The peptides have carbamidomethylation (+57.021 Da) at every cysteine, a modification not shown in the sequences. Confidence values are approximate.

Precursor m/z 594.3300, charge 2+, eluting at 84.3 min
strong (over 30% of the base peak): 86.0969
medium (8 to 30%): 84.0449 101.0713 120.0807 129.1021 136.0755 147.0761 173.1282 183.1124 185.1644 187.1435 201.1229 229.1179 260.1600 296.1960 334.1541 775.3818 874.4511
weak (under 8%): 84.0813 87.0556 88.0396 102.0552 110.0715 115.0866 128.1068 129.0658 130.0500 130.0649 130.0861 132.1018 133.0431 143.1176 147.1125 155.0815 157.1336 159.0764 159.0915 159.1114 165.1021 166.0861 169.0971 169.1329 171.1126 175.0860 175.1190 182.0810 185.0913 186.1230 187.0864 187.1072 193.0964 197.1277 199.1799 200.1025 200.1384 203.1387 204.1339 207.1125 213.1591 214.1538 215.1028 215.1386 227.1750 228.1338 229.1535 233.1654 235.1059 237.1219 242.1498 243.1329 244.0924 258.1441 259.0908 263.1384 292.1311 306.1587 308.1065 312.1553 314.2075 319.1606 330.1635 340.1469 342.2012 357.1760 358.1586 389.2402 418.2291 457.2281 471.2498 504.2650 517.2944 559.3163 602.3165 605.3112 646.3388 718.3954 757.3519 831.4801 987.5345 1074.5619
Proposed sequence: IDQILTDLEK (prob. 0.99)
PTMs: none | Formula: C52H90N12O19 | Precursor mass error: +0.8 ppm | Share of listed intensity explained: 39% | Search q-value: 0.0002 | Protein match: Ethanolamine-phosphate phospho-lyase (etnppl, Q7SY54) | Protein positions: 431-440 | Observed mass: 1186.645 Da
Matched peaks: imm. E-H2O at 84.0449 | imm. K-NH3 at 84.0813 | imm. L/I at 86.0969 | imm. D at 88.0396 | imm. Q at 101.0713 | imm. E at 102.0552 | y1-H2O at 129.1021 | y1-NH3 at 130.0861 | y1 at 147.1125 | a2 at 201.1229 | b2 at 229.1179 | y2-H2O at 258.1441 | int(LTD-H2O) at 312.1553 | int(LTD) at 330.1635 | b3-NH3 at 340.1469 | b3 at 357.1760 | int(DLE) at 358.1586 | y3 at 389.2402 | y4 at 504.2650 | y5 at 605.3112 | y6 at 718.3954 | y7 at 831.4801 | y9 at 1074.5619

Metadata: Material from Danio rerio was analysed. Sample details: material: whole larvae; time: 6 days post fertilization. Digestion enzyme: trypsin. Mass spectrometer: Q Exactive.